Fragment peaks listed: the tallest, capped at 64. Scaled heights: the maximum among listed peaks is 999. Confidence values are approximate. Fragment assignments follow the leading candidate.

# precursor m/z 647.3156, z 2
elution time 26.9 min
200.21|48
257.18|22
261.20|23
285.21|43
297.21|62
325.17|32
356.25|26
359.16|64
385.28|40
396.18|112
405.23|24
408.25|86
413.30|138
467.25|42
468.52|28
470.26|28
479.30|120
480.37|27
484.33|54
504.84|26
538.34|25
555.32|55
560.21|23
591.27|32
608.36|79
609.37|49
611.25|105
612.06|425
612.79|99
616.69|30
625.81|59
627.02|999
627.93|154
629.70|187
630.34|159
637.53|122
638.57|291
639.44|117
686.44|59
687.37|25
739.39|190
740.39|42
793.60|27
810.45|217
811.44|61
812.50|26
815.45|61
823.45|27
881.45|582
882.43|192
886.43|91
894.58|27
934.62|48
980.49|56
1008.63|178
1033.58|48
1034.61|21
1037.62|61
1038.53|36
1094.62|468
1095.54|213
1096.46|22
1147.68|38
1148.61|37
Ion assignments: 200.21 (b2) | 257.18 (b3) | 261.20 (y2) | 297.21 (b4-NH3) | 385.28 (a5) | 396.18 (b5-NH3) | 408.25 (y3) | 413.30 (b5) | 467.25 (b6-NH3) | 479.30 (y4) | 480.37 (y4+i) | 484.33 (b6) | 538.34 (b7-NH3) | 555.32 (b7) | 591.27 (y5-NH3) | 608.36 (y5) | 612.06 (y12²⁺) | 638.57 (precursor-H2O²⁺) | 686.44 (b8) | 687.37 (b8+i) | 739.39 (y6) | 740.39 (y6+i) | 810.45 (y7) | 811.44 (y7+i) | 815.45 (b9) | 881.45 (y8) | 882.43 (y8+i) | 886.43 (b10) | 980.49 (y9) | 1033.58 (b11) | 1034.61 (b11+i) | 1037.62 (y10) | 1038.53 (y10+i) | 1094.62 (y11) | 1095.54 (y11+i) | 1147.68 (b12)
Candidates:
* AQGGVAAMEAFNK - 99%
Modified residues: none | Formula: C55H88N16O18S | Mass error: -1.3 ppm | Explained intensity: 60% | Protein: Phosphoserine aminotransferase (serC, A0AAC9W1M2) | Location: 258-270 | Residues whose order the peaks leave open: none

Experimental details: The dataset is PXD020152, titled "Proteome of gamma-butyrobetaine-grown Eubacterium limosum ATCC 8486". Sample organism: Eubacterium limosum. Digested with trypsin. These spectra were measured on Orbitrap Fusion. Fragment tolerance: 0.5 m/z.